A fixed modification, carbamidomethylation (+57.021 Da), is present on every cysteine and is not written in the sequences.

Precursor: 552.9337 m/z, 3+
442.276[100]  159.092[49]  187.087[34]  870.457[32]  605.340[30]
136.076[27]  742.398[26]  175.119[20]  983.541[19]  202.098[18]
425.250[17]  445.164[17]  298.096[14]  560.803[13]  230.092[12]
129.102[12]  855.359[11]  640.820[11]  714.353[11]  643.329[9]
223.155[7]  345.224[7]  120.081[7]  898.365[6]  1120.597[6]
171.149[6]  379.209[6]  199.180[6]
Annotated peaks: 120.081: Imm-F; 136.076: Imm-Y; 159.092: Imm-W; 175.119: y(1)+; 202.098: a(1)+; 230.092: b(1)+; 298.096: internal CH; 345.224: y(3)+; 379.209: internal HIQ; 425.250: y(4)-NH3+; 442.276: y(4)+; 445.164: internal FCH; 560.803: y(9)++; 605.340: y(5)+; 640.820: y(10)++; 714.353: y(11)++; 742.398: y(6)+; 870.457: y(7)+; 898.365: b(6)-NH3+; 983.541: y(8)+; 1120.597: y(9)+
Interpretation: (carb)-WFCHIQHYPGIR (prob. 99%)
Chemical formula: C77H105N23O17S | Precursor error: +0.8 ppm | From protein: Eukaryotic translation elongation factor 1 epsilon-1 (EEF1E1, O43324) | Organism: Homo sapiens | Measured neutral mass: 1655.779 Da

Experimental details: Organism: Homo sapiens. Sample conditions: clinical group: histologically normal; time: adult; material: natural killer cells; extract: basic reversed-phase peptide fractionation; method: basic reversed-phase fractionation, LTQ Orbitrap Elite; fraction: 10. Digestion was done with trypsin. Which fragmentation method? HCD.